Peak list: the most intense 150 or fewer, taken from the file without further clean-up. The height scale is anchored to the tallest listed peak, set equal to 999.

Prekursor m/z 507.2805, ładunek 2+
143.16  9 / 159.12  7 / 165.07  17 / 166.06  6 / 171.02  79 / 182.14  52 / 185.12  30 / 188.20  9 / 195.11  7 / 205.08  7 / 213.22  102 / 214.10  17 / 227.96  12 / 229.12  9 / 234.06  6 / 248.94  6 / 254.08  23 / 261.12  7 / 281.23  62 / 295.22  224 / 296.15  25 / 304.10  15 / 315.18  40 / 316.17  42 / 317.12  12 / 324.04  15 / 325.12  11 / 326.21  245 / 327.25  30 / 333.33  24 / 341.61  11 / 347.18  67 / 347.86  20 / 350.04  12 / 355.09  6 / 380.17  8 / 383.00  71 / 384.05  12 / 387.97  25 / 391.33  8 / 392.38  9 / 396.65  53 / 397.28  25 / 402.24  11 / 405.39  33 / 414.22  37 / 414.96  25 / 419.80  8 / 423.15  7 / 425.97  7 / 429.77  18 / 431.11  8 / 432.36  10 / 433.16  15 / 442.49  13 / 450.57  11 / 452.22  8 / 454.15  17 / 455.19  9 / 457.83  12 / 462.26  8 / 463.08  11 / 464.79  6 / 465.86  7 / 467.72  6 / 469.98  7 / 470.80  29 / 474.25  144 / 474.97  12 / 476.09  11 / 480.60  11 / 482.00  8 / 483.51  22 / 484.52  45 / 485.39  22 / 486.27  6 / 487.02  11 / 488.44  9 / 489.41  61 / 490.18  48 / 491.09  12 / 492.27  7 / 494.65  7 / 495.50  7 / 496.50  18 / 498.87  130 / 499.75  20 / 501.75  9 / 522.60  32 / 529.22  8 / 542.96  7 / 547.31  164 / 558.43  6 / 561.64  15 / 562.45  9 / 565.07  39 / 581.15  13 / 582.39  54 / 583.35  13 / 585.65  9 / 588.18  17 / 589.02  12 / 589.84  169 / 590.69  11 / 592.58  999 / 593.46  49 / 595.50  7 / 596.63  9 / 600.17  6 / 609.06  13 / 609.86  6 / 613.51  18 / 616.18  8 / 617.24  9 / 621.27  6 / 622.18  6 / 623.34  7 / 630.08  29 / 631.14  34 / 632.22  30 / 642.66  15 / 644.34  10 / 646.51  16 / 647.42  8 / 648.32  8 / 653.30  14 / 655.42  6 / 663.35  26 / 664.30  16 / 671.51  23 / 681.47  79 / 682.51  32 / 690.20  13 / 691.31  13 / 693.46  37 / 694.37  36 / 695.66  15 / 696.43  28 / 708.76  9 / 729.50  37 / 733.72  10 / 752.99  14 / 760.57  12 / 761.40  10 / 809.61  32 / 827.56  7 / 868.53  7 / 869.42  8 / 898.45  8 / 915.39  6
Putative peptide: PREAKVQW (prob. 75%)
Peak annotations:
254.08,b_2
315.18,y_2-H2O
333.33,y_2
414.22,y_3-H2O
582.39,b_5
583.35,b_5 M+1
663.35,b_6-H2O
681.47,b_6
682.51,b_6 M+1
809.61,b_7

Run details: The sample under study is from Homo sapiens. The sample: method: Orbitrap Fusion Lumos, chymotrypsin digest, CID. The protease used was chymotrypsin. The fragmentation method was CID. Expect fragment mass errors of up to 0.5 m/z.